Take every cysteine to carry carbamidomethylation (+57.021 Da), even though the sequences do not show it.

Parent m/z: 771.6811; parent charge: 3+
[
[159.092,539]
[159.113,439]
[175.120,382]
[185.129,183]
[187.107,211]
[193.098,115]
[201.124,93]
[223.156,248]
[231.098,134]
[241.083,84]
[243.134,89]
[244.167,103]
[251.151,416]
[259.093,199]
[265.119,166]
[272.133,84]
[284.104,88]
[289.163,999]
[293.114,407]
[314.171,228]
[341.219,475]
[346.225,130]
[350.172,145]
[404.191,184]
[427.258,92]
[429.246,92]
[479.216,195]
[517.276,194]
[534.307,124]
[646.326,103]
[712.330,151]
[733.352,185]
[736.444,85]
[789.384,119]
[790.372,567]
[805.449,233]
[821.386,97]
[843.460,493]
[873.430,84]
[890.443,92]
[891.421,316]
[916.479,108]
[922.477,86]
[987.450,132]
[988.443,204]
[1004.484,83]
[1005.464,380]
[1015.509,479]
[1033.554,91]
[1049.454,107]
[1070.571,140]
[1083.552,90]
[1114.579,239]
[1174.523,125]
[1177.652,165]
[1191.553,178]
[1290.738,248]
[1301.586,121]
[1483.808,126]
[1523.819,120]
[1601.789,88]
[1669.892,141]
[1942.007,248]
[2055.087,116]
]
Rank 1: SVYEIDSEAGAWNTGSELN[Deamidated]NR
Assignment confidence: confident, 98%
Molecular formula: C97H145N27O39; Monoisotopic mass: 2312.0193 Da; Precursor error: +0.9 ppm; Cleavages seen: 12 of 20; Protein match: Glutamine synthetase (glnA3, A0ABY3Z7X3); Protein positions: 147-167
Assigned peaks: 159.09 (W immonium), 159.11 (a2), 175.12 (y1), 187.11 (b2), 243.13 (int(EI)), 265.12 (int(YE-CO)), 289.16 (y2), 293.11 (int(YE)), 350.17 (b3), 404.19 (y3), 479.22 (b4), 517.28 (y4), 733.35 (y6), 790.37 (y7), 891.42 (y8), 987.45 (y9-H2O), 988.44 (y9-NH3), 1005.46 (y9), 1174.52 (y10-NH3), 1191.55 (y10), 1301.59 (y12-H2O)

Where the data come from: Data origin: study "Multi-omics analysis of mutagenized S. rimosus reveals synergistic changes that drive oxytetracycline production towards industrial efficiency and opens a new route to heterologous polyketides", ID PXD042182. The sample derives from Streptomyces rimosus subsp. rimosus. Conditions of this sample: material: cells. Digestion enzyme: trypsin. The peptides were measured on Q Exactive HF. Processing: isotope clusters collapsed and converted to charge 1; other peaks left as measured.